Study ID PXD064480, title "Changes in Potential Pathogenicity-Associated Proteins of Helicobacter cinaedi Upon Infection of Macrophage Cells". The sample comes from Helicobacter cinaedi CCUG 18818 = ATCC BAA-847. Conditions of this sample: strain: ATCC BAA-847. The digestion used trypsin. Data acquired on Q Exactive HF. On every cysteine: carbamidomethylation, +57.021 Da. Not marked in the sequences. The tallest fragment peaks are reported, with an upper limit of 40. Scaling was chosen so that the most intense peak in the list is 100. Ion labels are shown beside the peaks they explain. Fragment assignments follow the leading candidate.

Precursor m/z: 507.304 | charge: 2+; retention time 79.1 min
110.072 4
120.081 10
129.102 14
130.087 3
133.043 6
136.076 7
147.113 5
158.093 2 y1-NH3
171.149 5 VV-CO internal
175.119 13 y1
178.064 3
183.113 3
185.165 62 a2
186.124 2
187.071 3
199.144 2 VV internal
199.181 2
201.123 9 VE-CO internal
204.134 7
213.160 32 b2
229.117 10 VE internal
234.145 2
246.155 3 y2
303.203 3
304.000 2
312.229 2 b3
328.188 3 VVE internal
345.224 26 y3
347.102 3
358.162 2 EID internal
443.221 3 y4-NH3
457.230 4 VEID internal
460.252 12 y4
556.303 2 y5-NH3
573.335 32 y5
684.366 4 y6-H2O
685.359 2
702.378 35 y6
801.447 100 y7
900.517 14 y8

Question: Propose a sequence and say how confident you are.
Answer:
1) IVVEIDVAR (99%)

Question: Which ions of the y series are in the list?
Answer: y1, y2, y3, y4, y5, y6, y7 and y8.

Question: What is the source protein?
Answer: Transcription elongation factor GreA (greA, A0ABN0BBT5), residues 28 to 36.

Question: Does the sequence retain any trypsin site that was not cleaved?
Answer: Missed sites: 0.

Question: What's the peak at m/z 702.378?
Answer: The ion y6 gives the peak at m/z 702.378; it corresponds to the last 6 residues (EIDVAR), charge 1+.